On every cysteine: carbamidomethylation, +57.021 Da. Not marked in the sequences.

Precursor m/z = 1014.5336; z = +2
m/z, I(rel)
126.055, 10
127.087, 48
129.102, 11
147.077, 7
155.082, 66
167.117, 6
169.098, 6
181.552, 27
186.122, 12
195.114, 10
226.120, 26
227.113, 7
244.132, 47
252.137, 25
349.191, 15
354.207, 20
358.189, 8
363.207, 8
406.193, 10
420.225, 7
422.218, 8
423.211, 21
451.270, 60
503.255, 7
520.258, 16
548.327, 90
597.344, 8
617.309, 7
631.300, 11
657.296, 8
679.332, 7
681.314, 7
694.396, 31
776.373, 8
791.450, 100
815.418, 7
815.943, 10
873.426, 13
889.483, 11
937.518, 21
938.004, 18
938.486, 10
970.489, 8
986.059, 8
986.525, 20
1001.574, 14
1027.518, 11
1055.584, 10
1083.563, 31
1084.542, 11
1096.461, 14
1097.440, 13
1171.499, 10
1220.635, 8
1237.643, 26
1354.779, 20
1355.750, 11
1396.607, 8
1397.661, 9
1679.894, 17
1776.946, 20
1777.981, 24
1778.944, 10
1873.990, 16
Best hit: GPPPPGGNPQQPLPPPAGKPQ
Confidence: high, 98%
Chemical formula: C92H142N26O26
Explained intensity: 63%
Species: Homo sapiens
Residues whose order the peaks leave open: G1-P2, P5-G6, G7-N8, P9-Q11, P12-L13, P16-K19
Annotated peaks:
127.087 → a2
147.077 → y1
155.082 → b2
169.098 → PA internal
195.114 → PP internal
226.120 → y2-H2O
244.132 → y2
252.137 → b3
349.191 → b4
363.207 → PPPA internal
420.225 → PPPAG internal
451.270 → PPAGK internal
503.255 → b6
520.258 → PPPGGN internal
548.327 → PPPAGK internal
597.344 → y6
657.296 → b8-NH3
694.396 → y7
791.450 → y8
937.518 → y19++
1001.574 → y10
1027.518 → b11
1220.635 → b13-NH3
1237.643 → b13
1354.779 → y13
1679.894 → y17
1776.946 → y18
1873.990 → y19

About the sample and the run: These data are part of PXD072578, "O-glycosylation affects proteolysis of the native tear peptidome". Sample source (organism): Homo sapiens. Endogenous (native) tear fluid peptides were profiled to characterise circulating O-glycopeptides and how O-glycan proximity affects proteolytic cleavage. Tear fluid from two individual donors and one pooled sample was analysed label-free without enzymatic digestion. Conditions of this sample: material: tear fluid; extract: endogenous peptides (10 kDa filtrate). The samples were not digested with a protease. MS instrument: Orbitrap Eclipse | fragmentation: HCD.